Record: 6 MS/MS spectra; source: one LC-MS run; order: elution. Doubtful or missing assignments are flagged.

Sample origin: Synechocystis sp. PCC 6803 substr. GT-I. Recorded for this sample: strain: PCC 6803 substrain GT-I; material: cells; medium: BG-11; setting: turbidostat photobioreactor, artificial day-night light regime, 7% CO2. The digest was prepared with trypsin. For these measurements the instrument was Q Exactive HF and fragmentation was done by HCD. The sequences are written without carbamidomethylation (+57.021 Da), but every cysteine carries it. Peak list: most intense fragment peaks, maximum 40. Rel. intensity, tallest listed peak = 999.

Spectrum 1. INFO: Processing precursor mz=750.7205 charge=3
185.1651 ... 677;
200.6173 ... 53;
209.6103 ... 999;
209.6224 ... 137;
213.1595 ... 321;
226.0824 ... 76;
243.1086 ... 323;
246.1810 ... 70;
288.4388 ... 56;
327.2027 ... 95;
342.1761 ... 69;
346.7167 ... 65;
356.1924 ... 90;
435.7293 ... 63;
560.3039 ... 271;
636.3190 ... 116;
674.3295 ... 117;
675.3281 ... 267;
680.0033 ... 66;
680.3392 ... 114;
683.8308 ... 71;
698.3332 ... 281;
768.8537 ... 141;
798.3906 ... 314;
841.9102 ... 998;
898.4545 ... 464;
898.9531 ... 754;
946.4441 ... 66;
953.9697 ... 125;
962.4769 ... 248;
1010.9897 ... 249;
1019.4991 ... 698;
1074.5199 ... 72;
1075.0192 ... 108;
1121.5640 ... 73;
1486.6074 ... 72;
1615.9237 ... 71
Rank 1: LVNQLSSLPDRNTHN[Deamidated]GQEVK, fairly high
Elemental formula: C94H156N30O34; Protein's organism: Synechocystis sp.; Observed mass: 2249.140 Da
Explained peaks: 185.1651 a2, 213.1595 b2, 243.1086 int. NQ, 246.1810 y2, 327.2027 b3, 342.1761 int. VNQ, 356.1924 int. NQL, 560.3039 y5, 675.3281 y6, 680.0033 y18+++, 680.3392 y18+++ iso1, 698.3332 y12++, 798.3906 y14++, 841.9102 y15++, 898.4545 y16++, 898.9531 y16++ iso1, 953.9697 y17-NH3++, 962.4769 y17++, 1010.9897 y18-NH3++, 1019.4991 y18++

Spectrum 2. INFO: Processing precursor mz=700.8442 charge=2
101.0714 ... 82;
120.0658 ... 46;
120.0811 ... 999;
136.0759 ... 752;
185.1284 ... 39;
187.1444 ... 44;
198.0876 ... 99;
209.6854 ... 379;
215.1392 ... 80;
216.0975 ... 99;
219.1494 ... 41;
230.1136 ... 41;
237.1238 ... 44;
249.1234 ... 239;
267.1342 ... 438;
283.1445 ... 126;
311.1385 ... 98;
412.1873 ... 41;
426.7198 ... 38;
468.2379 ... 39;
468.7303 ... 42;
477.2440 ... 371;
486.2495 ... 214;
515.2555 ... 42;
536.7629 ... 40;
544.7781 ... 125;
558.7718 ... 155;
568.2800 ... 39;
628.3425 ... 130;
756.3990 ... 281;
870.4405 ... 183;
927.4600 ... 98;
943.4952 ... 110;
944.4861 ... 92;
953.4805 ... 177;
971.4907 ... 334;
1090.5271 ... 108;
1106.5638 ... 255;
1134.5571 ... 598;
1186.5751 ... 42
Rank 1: TQRELQNTYFT, high
Elemental formula: C61H93N17O21; Protein's organism: Synechocystis sp.; Observed mass: 1399.674 Da
Explained peaks: 101.0714 imm. Q, 120.0658 y1, 120.0811 imm. F, 136.0759 imm. Y, 198.0876 int. NT-H2O, 216.0975 int. NT, 230.1136 b2, 249.1234 y2-H2O, 267.1342 y2, 283.1445 int. YF-CO, 311.1385 int. YF, 412.1873 y3-H2O, 426.7198 b7-H2O++, 477.2440 b8-H2O++, 486.2495 b8++, 515.2555 b4, 558.7718 b9-H2O++, 628.3425 b5, 756.3990 b6, 870.4405 b7, 943.4952 a8, 953.4805 b8-H2O, 971.4907 b8, 1106.5638 a9, 1134.5571 b9

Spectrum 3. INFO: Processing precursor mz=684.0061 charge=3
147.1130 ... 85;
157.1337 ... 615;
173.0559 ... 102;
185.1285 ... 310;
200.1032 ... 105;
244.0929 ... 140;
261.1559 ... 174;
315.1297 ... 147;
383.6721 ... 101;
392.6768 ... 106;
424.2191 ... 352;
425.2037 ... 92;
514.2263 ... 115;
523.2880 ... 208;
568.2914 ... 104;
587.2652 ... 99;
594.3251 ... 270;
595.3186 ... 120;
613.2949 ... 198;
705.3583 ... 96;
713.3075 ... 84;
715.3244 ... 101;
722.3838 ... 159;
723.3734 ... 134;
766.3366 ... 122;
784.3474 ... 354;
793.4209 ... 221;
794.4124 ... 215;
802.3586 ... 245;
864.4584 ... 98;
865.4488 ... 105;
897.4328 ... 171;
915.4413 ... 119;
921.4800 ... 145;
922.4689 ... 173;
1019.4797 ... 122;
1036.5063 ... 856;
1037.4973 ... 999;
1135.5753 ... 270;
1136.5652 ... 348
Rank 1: ALTDN[Deamidated]AQSLVN[Deamidated]GAAQAVYNK, high
Elemental formula: C87H140N24O33; Protein's organism: Synechocystis sp.; Observed mass: 2048.996 Da
Explained peaks: 147.1130 y1, 157.1337 a2, 173.0559 int. N[Deamidated]G, 185.1285 b2, 200.1032 int. AQ, 244.0929 int. N[Deamidated]GA, 261.1559 y2, 315.1297 int. N[Deamidated]AQ, 424.2191 y3, 523.2880 y4, 568.2914 y11++, 587.2652 b6, 594.3251 y5, 705.3583 y6-NH3, 715.3244 b7, 722.3838 y6, 723.3734 y14-H2O++, 784.3474 b8-H2O, 793.4209 y7, 802.3586 b8, 864.4584 y8, 897.4328 b9-H2O, 915.4413 b9, 921.4800 y9, 1019.4797 y10-NH3, 1036.5063 y10, 1135.5753 y11

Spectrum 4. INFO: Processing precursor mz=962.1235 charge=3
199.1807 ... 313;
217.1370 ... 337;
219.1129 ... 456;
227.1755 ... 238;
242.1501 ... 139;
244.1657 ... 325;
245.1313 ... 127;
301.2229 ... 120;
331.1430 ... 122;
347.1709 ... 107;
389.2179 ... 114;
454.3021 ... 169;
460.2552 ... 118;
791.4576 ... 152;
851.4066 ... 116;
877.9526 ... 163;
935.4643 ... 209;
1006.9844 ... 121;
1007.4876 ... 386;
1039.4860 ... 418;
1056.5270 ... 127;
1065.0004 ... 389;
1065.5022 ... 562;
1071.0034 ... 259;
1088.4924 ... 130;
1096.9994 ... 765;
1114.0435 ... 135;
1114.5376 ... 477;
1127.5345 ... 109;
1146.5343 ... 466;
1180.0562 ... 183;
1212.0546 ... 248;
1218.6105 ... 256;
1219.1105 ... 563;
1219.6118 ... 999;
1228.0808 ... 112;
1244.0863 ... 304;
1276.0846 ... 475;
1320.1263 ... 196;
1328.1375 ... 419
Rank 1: MISPSNIEVNIGQTLKDDEYIGMCR as its M+1 isotope, low; MISPSN[Deamidated]IEVNIGQTLKDDEYIGMCR, very low
Either deamidation, or the instrument picked a heavier isotope.
Observed mass: 2883.349 Da (M+1 peak)
Explained peaks, taking the likeliest candidate: 217.1370 a2, 245.1313 b2, 851.4066 y22+++, 1071.0034 y18++, 1127.5345 y19++, 1228.0808 y21++, 1320.1263 y23++

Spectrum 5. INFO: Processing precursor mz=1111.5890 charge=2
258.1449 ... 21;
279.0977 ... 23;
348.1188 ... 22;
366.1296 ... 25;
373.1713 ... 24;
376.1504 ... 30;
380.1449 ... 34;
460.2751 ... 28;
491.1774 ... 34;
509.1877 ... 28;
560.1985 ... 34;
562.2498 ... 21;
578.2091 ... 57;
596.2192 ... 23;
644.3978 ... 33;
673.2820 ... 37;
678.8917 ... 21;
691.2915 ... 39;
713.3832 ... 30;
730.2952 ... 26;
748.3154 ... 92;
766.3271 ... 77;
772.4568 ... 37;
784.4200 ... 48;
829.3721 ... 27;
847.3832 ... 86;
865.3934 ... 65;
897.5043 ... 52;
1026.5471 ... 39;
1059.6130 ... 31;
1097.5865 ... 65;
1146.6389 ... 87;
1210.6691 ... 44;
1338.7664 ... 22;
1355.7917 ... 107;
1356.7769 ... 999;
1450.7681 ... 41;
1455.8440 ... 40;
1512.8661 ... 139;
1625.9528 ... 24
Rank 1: SITLAVADPQQYFLASLQQK as its M+1 isotope, very low; SITLAVADPQQ[Deamidated]YFLASLQQK, very low; SITLAVADPQ[Deamidated]QYFLASLQQK, very low
Either deamidation, or the instrument picked a heavier isotope.
Observed mass: 2221.163 Da (M+1 peak)
Explained peaks, taking the likeliest candidate: 258.1449 y2-NH3, 1097.5865 y9, 1450.7681 y12

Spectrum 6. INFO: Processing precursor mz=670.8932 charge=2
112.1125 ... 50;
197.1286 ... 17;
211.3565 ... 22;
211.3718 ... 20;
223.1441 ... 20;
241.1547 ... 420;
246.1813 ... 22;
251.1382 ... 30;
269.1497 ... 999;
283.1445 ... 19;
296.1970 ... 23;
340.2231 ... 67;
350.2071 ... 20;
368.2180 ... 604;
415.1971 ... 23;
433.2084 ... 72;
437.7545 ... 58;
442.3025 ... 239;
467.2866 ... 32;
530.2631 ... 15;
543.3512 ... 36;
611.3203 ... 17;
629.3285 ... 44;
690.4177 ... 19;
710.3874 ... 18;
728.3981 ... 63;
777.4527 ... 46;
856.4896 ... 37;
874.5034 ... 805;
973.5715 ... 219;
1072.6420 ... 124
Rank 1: [Delta:H(2)C(2)]-ELVVPSFTPVVK, fairly high
Protein's organism: Synechocystis sp.; Observed mass: 1339.772 Da
Explained peaks: 197.1286 int. VP, 241.1547 a2, 246.1813 y2, 251.1382 b2-H2O, 269.1497 b2, 296.1970 int. VVP, 340.2231 a3, 350.2071 b3-H2O, 368.2180 b3, 433.2084 int. PSFT, 437.7545 y8++, 442.3025 y4, 467.2866 b4, 530.2631 int. PSFTP, 543.3512 y5, 629.3285 int. PSFTPV, 690.4177 y6, 777.4527 y7, 856.4896 y8-H2O, 874.5034 y8, 973.5715 y9, 1072.6420 y10